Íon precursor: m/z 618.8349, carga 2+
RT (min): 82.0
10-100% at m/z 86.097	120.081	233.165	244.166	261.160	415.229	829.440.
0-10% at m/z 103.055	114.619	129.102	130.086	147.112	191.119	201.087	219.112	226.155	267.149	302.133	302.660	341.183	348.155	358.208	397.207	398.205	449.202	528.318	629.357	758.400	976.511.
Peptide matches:
1. LFFAETIGNPK - secure
Calculated monoisotopic mass: 1235.6550 Da
Error: +0.2 ppm
Matched intensity: 97%
Cleavages seen: 9 of 10
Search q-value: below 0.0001
Precursor neutral mass: 1235.655 Da
Stretches of unproven order: L1-F2
Explained peaks:
  120.081 F immonium
  86.097 L/I immonium
  233.165 a2
  244.166 y2
  261.160 b2
  829.440 y8
  415.229 y4
  191.119 internal-FA-CO
  758.400 y7
  976.511 y9
  629.357 y6
  358.208 y3
  129.102 y1-H2O
  219.112 internal-FA
  226.155 y2-H2O
  398.205 y4-NH3
  147.112 y1
  528.318 y5
  201.087 internal-AE
  130.086 y1-NH3
  341.183 y3-NH3
  348.155 internal-FAE
  449.202 internal-FAET
  302.133 internal-AET

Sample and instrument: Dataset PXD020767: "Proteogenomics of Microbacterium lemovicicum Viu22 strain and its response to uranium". The sample was prepared from Microbacterium sp. LEw-1055. Conditions of this sample: strain: Viu22. The protease here was trypsin. Mass spectrometer used: Q Exactive HF.